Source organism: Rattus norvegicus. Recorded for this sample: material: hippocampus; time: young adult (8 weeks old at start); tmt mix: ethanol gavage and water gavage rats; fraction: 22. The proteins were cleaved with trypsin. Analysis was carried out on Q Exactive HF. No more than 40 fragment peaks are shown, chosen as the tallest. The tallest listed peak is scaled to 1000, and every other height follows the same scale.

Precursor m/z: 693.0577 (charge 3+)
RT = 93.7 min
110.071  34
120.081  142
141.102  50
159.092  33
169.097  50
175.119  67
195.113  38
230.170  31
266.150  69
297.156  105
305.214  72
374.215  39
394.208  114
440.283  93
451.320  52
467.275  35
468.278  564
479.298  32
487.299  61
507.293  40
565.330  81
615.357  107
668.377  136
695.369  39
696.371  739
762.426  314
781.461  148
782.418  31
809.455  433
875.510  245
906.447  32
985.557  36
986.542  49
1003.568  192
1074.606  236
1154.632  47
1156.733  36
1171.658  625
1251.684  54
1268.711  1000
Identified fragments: 120.081 -> immonium F, 141.102 -> int PA-CO, 169.097 -> int PA, 175.119 -> y1+, 195.113 -> int PP, 266.150 -> int PPA, 297.156 -> int PAQ, 305.214 -> tag ion, 374.215 -> y3+, 394.208 -> int PPAQ, 440.283 -> a1+, 468.278 -> b1+, 487.299 -> y4+, 507.293 -> int PPAQL, 565.330 -> b2+, 615.357 -> y5+, 668.377 -> a3+, 696.371 -> b3+, 762.426 -> y6+, 781.461 -> a4+, 809.455 -> b4+, 875.510 -> y7+, 985.557 -> b6-H2O+, 986.542 -> y8-NH3+, 1003.568 -> b6+, 1074.606 -> b7+, 1154.632 -> y10-NH3+, 1171.658 -> y10+, 1251.684 -> y11-NH3+, 1268.711 -> y11+
Candidate peptides:
  [+304.2071]-YPMIPPAQLFQLQAR (99%)
Elemental formula: C91[13C]7H154N22[15N]2O23S
Calculated mass: 2076.1515 Da
Matched intensity: 94%
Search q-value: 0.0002
Precursor neutral mass: 2076.151 Da